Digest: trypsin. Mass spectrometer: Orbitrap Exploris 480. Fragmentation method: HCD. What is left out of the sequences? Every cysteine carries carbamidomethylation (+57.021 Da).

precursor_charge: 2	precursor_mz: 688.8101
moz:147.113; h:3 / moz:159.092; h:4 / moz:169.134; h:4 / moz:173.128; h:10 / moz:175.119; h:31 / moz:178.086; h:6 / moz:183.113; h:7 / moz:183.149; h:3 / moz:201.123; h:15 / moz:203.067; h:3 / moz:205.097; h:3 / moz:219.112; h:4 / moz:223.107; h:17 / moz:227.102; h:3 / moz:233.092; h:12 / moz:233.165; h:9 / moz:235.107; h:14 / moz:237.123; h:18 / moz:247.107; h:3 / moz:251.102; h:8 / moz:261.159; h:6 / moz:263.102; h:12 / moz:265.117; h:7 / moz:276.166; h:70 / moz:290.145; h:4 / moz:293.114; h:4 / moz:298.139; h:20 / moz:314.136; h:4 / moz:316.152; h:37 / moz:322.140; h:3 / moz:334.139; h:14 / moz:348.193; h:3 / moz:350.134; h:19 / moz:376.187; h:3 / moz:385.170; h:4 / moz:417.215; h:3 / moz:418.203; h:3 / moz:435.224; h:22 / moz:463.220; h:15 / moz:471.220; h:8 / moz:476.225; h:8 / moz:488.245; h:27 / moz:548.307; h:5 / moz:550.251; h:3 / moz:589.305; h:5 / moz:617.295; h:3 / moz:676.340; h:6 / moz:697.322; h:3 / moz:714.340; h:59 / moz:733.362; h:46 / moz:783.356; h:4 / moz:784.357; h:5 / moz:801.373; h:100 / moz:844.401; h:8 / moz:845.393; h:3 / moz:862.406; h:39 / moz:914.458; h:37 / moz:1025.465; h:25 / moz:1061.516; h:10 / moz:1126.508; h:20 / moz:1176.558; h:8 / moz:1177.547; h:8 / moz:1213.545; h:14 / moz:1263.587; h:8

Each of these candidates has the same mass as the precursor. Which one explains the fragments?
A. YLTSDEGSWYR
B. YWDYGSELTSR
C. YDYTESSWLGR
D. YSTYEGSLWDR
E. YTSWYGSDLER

D

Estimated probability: 0.99
Fragment matches:
175.119  y1
290.145  y2
476.225  y3
589.305  y4
676.340  y5
733.362  y6
862.406  y7
1025.465  y8
1126.508  y9
1213.545  y10
251.102  b2
233.092  b2-H2O
334.139  b3-H2O
223.107  a2
350.134  int(YEG)
159.092  imm W
Further peaks fit a co-eluting peptide: LSDFISPEPDTR, 2+, precursor 688.84. Ions: b2 201.123, y2 276.166, b3 316.152, b4 463.220, y4 488.245, y6 714.340, y7 801.373, y8 914.458, y11 1263.587